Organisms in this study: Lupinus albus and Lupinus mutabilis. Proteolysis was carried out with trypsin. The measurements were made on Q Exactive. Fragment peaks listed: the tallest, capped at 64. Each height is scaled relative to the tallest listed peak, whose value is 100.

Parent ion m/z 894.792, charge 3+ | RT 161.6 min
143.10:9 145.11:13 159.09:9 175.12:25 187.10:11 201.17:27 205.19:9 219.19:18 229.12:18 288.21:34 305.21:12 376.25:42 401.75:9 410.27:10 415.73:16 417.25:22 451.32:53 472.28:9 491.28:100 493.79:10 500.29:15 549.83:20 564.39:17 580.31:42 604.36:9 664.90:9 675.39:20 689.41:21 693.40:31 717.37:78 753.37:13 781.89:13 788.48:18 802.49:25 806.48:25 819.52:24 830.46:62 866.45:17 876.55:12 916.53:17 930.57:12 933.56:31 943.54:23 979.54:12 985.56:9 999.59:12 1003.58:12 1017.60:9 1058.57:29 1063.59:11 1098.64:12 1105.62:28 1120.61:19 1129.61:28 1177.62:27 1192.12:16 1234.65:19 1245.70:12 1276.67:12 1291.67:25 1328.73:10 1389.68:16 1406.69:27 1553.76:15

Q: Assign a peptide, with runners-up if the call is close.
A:
- (+304.21)-ADPQ(+0.98)IIDAFDNGGEQLLYEIR: 0.98

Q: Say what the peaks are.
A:
* 491.28 = b2
* 717.37 = b4
* 830.46 = b5
* 580.31 = y4
* 376.25 = b1
* 288.21 = y2
* 693.40 = y5
* 1058.57 = b7
* 1129.61 = b8
* 1177.62 = y10
* 1406.69 = y12
* 806.48 = y6
* 1291.67 = y11
* 175.12 = y1
* 943.54 = b6
* 417.25 = y3
* 1120.61 = y9
* 916.53 = y7-H2O
* 1389.68 = y12-NH3
* 1553.76 = y13
* 1276.67 = b9
* 305.21 = whole tag
* 1063.59 = y8

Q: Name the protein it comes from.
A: Rubisco accumulation factor 1.1, chloroplastic (LLUT_LOCUS17692, A0AAV1X6N5, Lupinus luteus), residues 133 to 153.

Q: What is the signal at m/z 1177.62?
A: The peak at m/z 1177.62 comes from y10, that is, the last 10 residues (GGEQLLYEIR), charge 1+.

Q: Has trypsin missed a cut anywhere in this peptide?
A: The peptide contains none.